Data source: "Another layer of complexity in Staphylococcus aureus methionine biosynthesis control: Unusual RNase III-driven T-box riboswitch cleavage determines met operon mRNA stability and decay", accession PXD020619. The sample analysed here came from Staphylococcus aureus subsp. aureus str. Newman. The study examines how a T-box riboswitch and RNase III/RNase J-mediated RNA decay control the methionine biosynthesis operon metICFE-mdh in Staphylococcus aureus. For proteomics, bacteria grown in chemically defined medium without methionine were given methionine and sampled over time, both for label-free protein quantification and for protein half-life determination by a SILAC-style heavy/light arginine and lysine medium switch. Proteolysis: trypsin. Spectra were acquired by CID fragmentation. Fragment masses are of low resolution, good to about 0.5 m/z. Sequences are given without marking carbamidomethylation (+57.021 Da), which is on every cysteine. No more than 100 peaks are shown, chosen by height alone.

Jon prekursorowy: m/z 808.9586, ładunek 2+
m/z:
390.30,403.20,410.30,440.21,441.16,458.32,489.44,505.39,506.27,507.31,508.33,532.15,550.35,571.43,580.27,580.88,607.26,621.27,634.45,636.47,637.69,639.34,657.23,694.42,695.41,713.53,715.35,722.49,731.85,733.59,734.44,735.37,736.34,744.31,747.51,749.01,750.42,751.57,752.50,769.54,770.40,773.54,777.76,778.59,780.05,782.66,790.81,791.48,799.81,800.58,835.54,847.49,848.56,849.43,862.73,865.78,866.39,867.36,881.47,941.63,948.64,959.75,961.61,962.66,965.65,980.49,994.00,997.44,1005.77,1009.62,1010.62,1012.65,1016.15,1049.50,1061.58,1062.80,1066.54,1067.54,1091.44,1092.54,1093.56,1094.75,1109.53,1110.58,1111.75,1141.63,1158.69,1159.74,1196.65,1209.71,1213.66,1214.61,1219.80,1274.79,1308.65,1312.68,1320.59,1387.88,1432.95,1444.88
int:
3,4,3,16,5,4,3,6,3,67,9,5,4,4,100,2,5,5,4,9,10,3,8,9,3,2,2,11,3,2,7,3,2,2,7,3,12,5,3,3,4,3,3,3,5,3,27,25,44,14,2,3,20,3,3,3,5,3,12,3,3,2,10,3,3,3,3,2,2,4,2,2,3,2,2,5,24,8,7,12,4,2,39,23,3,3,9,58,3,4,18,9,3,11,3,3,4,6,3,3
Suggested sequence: QTIDPTLTLEDVK[Label:13C(6)15N(2)]K[Label:13C(6)15N(2)]
Match probability: 0.99
Mods: a heavy SILAC label on K13 and a heavy SILAC label on K14 | Bonds covered: 10 of 13 | Neutral mass: 1615.903 Da | Residues the ladder does not order: Q1-T2, V12-K14
Annotated peaks:
* 390.30 = y3
* 505.39 = y4
* 634.45 = y5
* 747.51 = y6
* 848.56 = y7
* 961.61 = y8
* 1062.80 = y9
* 1159.74 = y10
* 580.27 = y10++
* 1274.79 = y11
* 1387.88 = y12
* 694.42 = y12++
* 458.32 = b4
* 769.54 = b7
* 1141.63 = y10-H2O
* 440.21 = b4-H2O
* 639.34 = b6-NH3
* 965.65 = b9-H2O
* 1209.71 = b11-H2O
* 1308.65 = b12-H2O
* 1444.88 = b13-H2O
* 799.81 = precursor-H2O++
* 849.43 = y7 iso1
* 962.66 = y8 iso1